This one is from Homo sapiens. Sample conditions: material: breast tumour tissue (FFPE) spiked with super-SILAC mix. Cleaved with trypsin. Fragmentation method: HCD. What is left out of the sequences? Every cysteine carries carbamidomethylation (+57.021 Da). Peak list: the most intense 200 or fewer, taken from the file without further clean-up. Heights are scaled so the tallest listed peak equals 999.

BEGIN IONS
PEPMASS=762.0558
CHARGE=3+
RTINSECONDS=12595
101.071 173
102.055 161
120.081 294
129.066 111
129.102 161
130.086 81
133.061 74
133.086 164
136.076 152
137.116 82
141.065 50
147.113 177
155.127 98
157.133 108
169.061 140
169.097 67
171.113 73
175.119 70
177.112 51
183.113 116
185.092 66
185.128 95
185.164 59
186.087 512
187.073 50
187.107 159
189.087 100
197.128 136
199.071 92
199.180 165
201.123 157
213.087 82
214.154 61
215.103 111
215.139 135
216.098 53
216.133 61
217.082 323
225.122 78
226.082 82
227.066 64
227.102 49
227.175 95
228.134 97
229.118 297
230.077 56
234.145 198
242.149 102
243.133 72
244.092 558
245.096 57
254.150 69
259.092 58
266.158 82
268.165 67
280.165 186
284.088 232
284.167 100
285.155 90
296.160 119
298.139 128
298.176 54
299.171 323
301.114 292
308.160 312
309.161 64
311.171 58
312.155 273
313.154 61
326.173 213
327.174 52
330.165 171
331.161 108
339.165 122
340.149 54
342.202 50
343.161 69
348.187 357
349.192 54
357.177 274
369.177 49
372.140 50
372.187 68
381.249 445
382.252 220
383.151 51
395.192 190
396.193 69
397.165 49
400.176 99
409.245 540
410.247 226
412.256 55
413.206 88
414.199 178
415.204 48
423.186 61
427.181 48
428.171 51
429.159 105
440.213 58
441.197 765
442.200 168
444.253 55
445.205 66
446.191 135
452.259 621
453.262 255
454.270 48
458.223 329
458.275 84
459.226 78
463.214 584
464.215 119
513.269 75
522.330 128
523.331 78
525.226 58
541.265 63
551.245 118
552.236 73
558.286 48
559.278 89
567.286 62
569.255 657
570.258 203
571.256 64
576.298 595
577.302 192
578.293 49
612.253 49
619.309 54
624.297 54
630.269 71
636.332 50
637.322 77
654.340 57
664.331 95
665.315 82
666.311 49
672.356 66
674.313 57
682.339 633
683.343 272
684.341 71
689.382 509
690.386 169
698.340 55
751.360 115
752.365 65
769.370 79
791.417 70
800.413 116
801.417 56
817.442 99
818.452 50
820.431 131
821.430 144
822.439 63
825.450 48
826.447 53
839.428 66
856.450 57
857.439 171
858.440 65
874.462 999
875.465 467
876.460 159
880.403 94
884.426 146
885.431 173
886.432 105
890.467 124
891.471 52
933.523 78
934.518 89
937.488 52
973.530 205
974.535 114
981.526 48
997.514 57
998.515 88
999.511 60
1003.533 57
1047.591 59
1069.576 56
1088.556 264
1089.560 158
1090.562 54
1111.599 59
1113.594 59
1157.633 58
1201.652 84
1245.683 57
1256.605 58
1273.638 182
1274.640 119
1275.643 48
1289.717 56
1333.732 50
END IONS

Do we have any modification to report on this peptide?
Yes - cyclisation to pyroglutamate on the N-terminus.

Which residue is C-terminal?
K = lysine.

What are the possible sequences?
[Gln->pyro-Glu]-QTLDQLSEIGQDVGQLLDNSK, almost certain, 99%

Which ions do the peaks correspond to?
101.071 (immonium Q) | 102.055 (immonium E) | 129.102 (y1-18) | 130.086 (y1-17) | 147.113 (y1) | 171.113 (int(IG)) | 183.113 (int(LS-18)) | 185.092 (a2) | 186.087 (int(GQ)) | 187.107 (int(DV-28)) | 189.087 (int(SE-28)) | 197.128 (int(TL-18)) | 199.071 (int(SE-18)) | 199.180 (int(LL-28)) | 201.123 (int(LS)) | 213.087 (b2) | 214.154 (int(QL-28)) | 215.103 (int(DV)) | 215.139 (int(TL)) | 216.098 (int(DQ-28)) | 216.133 (y2-18) | 217.082 (int(SE)) | 225.122 (int(EI-18)) | 227.175 (int(LL)) | 229.118 (int(LD)) | 230.077 (int(DN)) | 234.145 (y2) | 242.149 (int(QL)) | 243.133 (int(EI)) | 244.092 (int(DQ)) | 245.096 (int(DQ) M+1) | 285.155 (int(VGQ)) | 298.176 (a3) | 299.171 (int(IGQ)) | 301.114 (int(GQD)) | 308.160 (b3-18) | 309.161 (b3-18 M+1) | 312.155 (int(TLD-18)) | 326.173 (b3) | 327.174 (b3 M+1) | 330.165 (int(TLD)) | 331.161 (y3-17) | 342.202 (int(LLD)) | 343.161 (int(QDV)) | 348.187 (y3) | 349.192 (y3 M+1) | 357.177 (int(LDQ)) | 412.256 (int(GQLL)) | 414.199 (int(IGQD)) | 415.204 (int(IGQD) M+1) | 423.186 (b4-18) | 441.197 (b4) | 442.200 (b4 M+1) | 445.205 (y4-18) | 446.191 (y4-17) | 458.223 (int(TLDQ)) | 459.226 (int(TLDQ) M+1) | 463.214 (y4) | 464.215 (y4 M+1) | 541.265 (a5) | 551.245 (b5-18) | 558.286 (y5-18) | 569.255 (b5) | 570.258 (b5 M+1) | 571.256 (b5 M+2) | 576.298 (y5) | 577.302 (y5 M+1) | 637.322 (y12(2+)) | 654.340 (a6) | 664.331 (b6-18) | 665.315 (b6-17) | 672.356 (y6-17) | 682.339 (b6) | 683.343 (b6 M+1) | 684.341 (b6 M+2) | 689.382 (y6) | 690.386 (y6 M+1) | 751.360 (b7-18) | 752.365 (b7-18 M+1) | 769.370 (b7) | 800.413 (y7-17) | 801.417 (y7-17 M+1) | 817.442 (y7) | 818.452 (y7 M+1) | 856.450 (y8-18) | 857.439 (y8-17) | 858.440 (y8-17 M+1) | 874.462 (y8) | 875.465 (y8 M+1) | 880.403 (b8-18) | 973.530 (y9) | 974.535 (y9 M+1) | 1088.556 (y10) | 1089.560 (y10 M+1) | 1090.562 (y10 M+2) | 1256.605 (y12-17) | 1273.638 (y12) | 1274.640 (y12 M+1) | 1275.643 (y12 M+2)

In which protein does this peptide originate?
Utrophin (UTRN, P46939), residues 585 to 605.

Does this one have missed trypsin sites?
Missed sites: 0.

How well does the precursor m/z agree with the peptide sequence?
The calculated value is m/z 762.0483, and the resulting error is +9.9 ppm.

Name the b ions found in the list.
b2, b3, b4, b5, b6 and b7.